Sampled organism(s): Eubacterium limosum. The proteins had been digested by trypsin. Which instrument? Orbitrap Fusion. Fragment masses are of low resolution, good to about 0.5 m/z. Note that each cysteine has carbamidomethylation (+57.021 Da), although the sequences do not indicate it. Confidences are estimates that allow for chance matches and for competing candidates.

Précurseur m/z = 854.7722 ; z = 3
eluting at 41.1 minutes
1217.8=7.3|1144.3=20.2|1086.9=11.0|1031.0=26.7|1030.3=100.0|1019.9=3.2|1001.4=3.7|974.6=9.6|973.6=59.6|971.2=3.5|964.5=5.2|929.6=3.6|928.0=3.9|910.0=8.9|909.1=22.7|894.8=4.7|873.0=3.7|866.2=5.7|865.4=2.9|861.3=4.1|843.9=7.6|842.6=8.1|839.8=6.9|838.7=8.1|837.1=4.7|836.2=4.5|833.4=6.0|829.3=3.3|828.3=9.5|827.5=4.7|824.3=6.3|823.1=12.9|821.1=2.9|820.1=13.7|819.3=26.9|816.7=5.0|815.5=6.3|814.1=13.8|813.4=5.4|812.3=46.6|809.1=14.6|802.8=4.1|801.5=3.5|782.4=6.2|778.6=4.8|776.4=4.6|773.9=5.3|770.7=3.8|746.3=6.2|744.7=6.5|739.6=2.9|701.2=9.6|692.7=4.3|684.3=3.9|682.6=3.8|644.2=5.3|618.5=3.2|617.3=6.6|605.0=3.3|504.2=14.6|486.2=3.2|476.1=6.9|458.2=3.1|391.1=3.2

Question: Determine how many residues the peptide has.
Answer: A total of 23 residues.

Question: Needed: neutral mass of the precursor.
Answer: Evaluating 3 × (m/z − 1.00728) gives 2561.295 Da.

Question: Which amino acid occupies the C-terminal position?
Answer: Arginine (R).

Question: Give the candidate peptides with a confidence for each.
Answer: GAM(+15.99)DIIESIESLNDVKDVLELSR
Estimated confidence: 0.99
Close rivals: none in contention

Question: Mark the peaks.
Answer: 701.2: y12^2+ | 809.1: y14^2+ | 865.4: y15^2+ | 909.1: y16^2+ | 1086.9: y19^2+ | 1144.3: y20^2+ | 1217.8: y21^2+ | 812.3: y21^3+ | 391.1: b4 | 746.3: b7 | 833.4: b8 | 504.2: y4 or b5 | 973.6: y17^2+ or b18^2+ | 1030.3: y18^2+ or b19^2+